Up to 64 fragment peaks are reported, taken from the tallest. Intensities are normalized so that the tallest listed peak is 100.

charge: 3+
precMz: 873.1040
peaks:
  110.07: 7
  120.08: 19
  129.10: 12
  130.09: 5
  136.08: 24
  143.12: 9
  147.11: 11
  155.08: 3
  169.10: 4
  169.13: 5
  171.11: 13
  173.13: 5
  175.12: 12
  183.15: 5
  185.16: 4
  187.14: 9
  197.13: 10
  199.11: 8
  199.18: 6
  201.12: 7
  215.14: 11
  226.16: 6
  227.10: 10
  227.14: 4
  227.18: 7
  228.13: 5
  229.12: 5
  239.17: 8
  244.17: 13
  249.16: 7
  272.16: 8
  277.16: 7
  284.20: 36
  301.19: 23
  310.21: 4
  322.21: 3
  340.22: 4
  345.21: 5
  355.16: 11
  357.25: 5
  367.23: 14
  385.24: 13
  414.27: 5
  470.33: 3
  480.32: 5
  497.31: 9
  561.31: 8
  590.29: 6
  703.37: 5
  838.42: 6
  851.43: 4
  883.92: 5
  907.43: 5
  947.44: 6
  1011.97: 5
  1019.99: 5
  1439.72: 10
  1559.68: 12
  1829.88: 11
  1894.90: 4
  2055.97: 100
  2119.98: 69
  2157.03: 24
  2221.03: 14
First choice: LGILTPEQFDQW(diox)VRPEDM(ox)LGPK
ID confidence: 0.75
Peak assignments: 120.08 is F immonium, 129.10 is y1-H2O+, 130.09 is y1-NH3+, 143.12 is a2+, 147.11 is y1+, 171.11 is b2+, 226.16 is y2-H2O+, 227.14 is y2-NH3+, 244.17 is y2+, 284.20 is b3+, 301.19 is y3+, 355.16 is int PEQ, 385.24 is int GILT, 414.27 is y4+, 480.32 is b5-H2O+, 497.31 is y5-CH4SO+, 561.31 is y5+, 947.44 is y15++, 1011.97 is y16++, 1019.99 is b17-H2O++, 1439.72 is y12-CH4SO+, 1829.88 is y15-CH4SO+, 2055.97 is y17-CH4SO+, 2119.98 is y17+, 2157.03 is y18-CH4SO+, 2221.03 is y18+

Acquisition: Organisms in this study: Spodoptera frugiperda and Trichoplusia ni. The sample: strain: Sf21; material: cells; extract: tryptic peptides, high pH reversed-phase prefractionated; method: MaxQuant Andromeda peak list, HCD FTMS. Protein digestion was performed with trypsin. Fragment m/z values are singly charged equivalents where a charge could be assigned, and as recorded otherwise.